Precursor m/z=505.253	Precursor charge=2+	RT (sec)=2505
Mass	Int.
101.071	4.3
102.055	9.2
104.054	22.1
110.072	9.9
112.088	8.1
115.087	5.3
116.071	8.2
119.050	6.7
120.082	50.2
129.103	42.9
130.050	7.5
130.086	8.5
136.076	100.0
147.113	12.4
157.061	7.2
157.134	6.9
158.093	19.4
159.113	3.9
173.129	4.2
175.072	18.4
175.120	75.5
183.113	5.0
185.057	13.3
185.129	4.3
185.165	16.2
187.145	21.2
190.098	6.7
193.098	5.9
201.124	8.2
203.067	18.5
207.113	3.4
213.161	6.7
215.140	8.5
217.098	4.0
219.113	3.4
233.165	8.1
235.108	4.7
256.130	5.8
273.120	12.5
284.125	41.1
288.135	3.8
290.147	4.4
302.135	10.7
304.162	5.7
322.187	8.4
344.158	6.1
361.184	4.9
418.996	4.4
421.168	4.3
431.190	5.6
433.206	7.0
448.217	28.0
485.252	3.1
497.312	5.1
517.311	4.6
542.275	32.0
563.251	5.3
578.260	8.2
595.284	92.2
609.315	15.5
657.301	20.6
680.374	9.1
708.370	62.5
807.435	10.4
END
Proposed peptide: DSVIFSADR
Confidence in the match: 0.99
Formula: C43H68N12O16
Bond coverage: 7 of 8
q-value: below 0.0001
From protein: Uncharacterized protein (HMPREF9195_01499, A0AA87TEI0)
Protein positions: 187-195
Residues whose order the peaks leave open: D1-S2
Explained peaks: {"immonium R-NH3": 112.088, "immonium F": 120.082, "y1-NH3": 158.093, "a2": 175.072, "y1": 175.120, "b2-H2O": 185.057, "VI-CO internal": 185.165, "b2": 203.067, "FS-CO internal": 207.113, "VI internal": 213.161, "FS-H2O internal": 217.098, "FS internal": 235.108, "y2-NH3": 273.120, "b3-H2O": 284.125, "y2": 290.147, "b3": 302.135, "y3-NH3": 344.158, "y3": 361.184, "y4-NH3": 431.190, "y4": 448.217, "y5-NH3": 578.260, "y5": 595.284, "y6": 708.370, "y7": 807.435}
Looks chimeric with: KMSSEYMDGYFR/3 at m/z 505.22, with y2 322.187, y3 485.252, y4 542.275, b5 563.251, y5 657.301

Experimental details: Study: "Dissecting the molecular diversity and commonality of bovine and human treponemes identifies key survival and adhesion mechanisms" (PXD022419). Conditions of this sample: material: cell pellet. The peptides result from digestion with trypsin. Instrument of acquisition: Q Exactive.